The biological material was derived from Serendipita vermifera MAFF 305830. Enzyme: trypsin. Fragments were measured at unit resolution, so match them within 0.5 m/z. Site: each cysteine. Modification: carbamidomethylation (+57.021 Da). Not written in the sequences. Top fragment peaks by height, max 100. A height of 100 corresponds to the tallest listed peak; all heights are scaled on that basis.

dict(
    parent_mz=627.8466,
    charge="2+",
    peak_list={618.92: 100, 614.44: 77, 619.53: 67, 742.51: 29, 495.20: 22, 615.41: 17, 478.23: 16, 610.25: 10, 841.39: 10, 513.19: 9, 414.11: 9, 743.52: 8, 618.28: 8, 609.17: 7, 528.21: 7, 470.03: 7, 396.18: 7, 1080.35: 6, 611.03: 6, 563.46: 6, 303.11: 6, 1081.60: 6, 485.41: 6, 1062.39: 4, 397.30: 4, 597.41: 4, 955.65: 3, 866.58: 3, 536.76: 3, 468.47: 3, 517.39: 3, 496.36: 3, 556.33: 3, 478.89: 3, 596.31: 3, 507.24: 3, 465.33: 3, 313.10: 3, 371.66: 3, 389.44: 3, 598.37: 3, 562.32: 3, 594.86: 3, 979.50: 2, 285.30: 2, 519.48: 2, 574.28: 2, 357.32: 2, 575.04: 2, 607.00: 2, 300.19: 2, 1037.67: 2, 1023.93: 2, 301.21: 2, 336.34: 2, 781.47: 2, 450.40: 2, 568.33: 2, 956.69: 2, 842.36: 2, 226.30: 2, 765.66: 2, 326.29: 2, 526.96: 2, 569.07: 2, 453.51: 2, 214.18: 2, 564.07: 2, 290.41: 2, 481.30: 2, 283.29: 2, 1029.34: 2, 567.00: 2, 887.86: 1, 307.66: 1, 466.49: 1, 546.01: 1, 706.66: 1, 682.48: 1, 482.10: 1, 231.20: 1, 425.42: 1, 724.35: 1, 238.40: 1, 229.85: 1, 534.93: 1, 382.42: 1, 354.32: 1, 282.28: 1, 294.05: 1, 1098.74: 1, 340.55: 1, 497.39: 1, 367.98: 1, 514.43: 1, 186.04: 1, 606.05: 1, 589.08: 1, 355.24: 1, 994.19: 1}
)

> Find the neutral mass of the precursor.
1253.679 Da, i.e. (m/z − 1.00728) × 2.

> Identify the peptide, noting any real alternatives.
- EAVNVKPQVDR | 0.99

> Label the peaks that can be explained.
618.92 prec-H2O++
614.44 y5
742.51 y6
495.20 b5-H2O
615.41 y5 isotope
478.23 y8++
841.39 y7
513.19 b5
414.11 b4
743.52 y6 isotope
396.18 b4-H2O
1080.35 b10
1062.39 b10-H2O
866.58 b8
517.39 y4
496.36 b5-H2O isotope
596.31 y5-H2O
300.19 b3
842.36 y7 isotope

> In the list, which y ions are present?
y4, y5, y6, y7 and y8.

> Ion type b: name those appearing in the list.
b3, b4, b5, b8 and b10.

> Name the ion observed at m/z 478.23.
The peak at m/z 478.23 is y8++: the last 8 residues (NVKPQVDR), charge 2+.